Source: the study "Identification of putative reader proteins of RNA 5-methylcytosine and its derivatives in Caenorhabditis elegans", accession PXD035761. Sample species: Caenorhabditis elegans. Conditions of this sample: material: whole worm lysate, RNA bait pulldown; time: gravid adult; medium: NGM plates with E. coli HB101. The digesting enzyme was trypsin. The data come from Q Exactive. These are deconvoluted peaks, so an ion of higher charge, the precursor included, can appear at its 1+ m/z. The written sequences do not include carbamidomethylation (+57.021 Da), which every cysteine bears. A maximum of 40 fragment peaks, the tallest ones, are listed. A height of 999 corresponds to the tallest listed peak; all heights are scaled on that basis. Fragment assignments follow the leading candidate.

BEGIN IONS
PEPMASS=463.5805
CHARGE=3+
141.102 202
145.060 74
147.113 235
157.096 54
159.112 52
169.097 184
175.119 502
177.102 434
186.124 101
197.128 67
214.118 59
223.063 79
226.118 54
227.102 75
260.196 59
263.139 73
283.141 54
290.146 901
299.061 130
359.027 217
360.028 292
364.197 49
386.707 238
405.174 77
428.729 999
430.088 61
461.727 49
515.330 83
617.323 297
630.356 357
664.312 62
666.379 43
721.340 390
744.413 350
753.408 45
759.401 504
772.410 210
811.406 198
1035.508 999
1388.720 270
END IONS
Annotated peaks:
  175.12 y1+
  290.15 y2+
  405.17 y3+
  617.32 y5+
  811.41 y7+
  772.41 b7+
  386.71 b7++
  197.13 a2+
  744.41 a7+
  1388.72 prec+
  283.14 int(PQG)
Possible peptides:
  [Gln->pyro-Glu]-QLKPQGHVLDDR	90%
Chemical formula: C60H97N19O19
Share of listed intensity explained: 34%
Bond coverage: 5 of 11
Protein match: Ribosome biogenesis protein NOP53 (Y39B6A.33, Q9NEU5)
Position in protein: 382-393
Measured neutral mass: 1387.720 Da